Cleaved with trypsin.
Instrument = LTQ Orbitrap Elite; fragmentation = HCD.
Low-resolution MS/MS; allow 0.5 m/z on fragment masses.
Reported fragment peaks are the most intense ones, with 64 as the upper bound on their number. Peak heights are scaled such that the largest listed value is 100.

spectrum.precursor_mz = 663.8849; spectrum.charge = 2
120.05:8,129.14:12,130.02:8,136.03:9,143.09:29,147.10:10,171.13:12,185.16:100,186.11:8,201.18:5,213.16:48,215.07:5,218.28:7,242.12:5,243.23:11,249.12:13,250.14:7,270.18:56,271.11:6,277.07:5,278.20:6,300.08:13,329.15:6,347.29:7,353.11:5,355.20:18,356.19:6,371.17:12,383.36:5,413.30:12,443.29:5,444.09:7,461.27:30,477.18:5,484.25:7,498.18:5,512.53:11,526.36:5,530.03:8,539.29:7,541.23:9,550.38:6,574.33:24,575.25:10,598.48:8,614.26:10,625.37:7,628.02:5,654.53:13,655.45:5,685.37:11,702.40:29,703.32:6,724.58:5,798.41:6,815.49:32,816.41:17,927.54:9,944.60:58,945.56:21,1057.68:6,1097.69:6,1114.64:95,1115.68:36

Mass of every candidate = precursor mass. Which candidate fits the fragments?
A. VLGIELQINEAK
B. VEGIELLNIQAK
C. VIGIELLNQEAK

A - VLGIELQINEAK. The number of matched b and y ions is 16 for A, 3 for B and 14 for C.

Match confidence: 0.99
Explained peaks:
y1-H2O	129.14
y1	147.10
a2	185.16
y2-NH3	201.18
b2	213.16
y2	218.28
a3	242.12
b3	270.18
y3-H2O	329.15
y3	347.29
a4	355.20
b4	383.36
y4-H2O	443.29
y4	461.27
a5	484.25
y5	574.33
y5 isotope	575.25
b6	625.37
y6-NH3	685.37
y6	702.40
y6 isotope	703.32
y7-NH3	798.41
y7	815.49
y7 isotope	816.41
y8-NH3	927.54
y8	944.60
y8 isotope	945.56
y9	1057.68
y10-NH3	1097.69
y10	1114.64
y10 isotope	1115.68